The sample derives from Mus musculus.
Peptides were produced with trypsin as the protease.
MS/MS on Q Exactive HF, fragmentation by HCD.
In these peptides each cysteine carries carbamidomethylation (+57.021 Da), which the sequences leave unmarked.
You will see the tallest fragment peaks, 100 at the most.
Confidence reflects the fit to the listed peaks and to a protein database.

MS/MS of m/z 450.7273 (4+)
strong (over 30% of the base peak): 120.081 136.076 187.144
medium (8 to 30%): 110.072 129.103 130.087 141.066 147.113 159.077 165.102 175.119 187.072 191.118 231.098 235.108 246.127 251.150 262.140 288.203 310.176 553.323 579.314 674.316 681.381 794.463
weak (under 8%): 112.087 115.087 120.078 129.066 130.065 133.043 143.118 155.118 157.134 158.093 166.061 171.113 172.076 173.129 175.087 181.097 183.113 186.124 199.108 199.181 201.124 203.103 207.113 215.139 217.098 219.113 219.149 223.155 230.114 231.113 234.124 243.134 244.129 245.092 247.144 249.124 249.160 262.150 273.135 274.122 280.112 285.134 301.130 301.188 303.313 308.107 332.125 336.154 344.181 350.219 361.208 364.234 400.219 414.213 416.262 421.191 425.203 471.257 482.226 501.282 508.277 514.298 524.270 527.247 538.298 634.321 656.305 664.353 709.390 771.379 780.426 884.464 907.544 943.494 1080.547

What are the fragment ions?
147.113 is y1 +K, 310.176 is y2 +Y, 425.203 is y3 +D, 524.270 is y4 +V, 709.390 is y6 +GK, 780.426 is y7 +A, 943.494 is y8 +Y, 1080.547 is y9 +H, 187.072 is b2 +AD, 129.103 is y1-H2O, 130.087 is y1-NH3, 159.077 is a2, 364.234 is internal-IIH, 400.219 is internal-GKVD, 414.213 is internal-IHY, 421.191 is internal-FCI, 110.072 is imm. H, 120.081 is imm. F, 133.043 is imm. C(cam), 136.076 is imm. Y

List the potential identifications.
ADFCIIHYAGKVDYK (prob. 99%)

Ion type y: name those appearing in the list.
y1, y2, y3, y4, y6, y7, y8 and y9.

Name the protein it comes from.
Myosin-10 (Myh10, Q61879), residues 573 to 587 (shared; other genes: 1).

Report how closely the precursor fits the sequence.
Theoretical m/z = 450.7251, thus error = +4.9 ppm.